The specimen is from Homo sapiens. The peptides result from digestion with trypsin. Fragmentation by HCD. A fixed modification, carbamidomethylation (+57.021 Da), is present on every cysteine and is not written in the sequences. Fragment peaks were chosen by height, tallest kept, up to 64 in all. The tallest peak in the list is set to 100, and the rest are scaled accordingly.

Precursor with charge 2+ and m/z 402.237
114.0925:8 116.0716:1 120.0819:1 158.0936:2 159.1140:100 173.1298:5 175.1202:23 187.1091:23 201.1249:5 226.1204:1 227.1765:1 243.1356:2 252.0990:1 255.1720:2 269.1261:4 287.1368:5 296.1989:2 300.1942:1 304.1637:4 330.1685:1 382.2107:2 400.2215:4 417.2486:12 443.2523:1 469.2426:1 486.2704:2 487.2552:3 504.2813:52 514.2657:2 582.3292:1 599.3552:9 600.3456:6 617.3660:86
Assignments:
175.1202  y1
304.1637  y2
417.2486  y3
504.2813  y4
617.3660  y5
187.1091  b2
300.1942  b3
158.0936  y1-NH3
287.1368  y2-NH3
400.2215  y3-NH3
486.2704  y4-H2O
487.2552  y4-NH3
599.3552  y5-H2O
600.3456  y5-NH3
159.1140  a2
173.1298  int(LS-CO)
201.1249  int(LS)
243.1356  int(LE)
330.1685  int(SLE)
443.2523  int(LSLE)
Candidate: SVLSLER
Certainty: confident, 99%
Modified residues: none
Molecular formula: C34H62N10O12
Intensity explained: 92%
Bond coverage: 5 of 6
Protein match: 1-aminocyclopropane-1-carboxylate synthase-like protein 1 (ACCS, Q96QU6)
Species: Homo sapiens
Order not fixed by the main ion series: S1-V2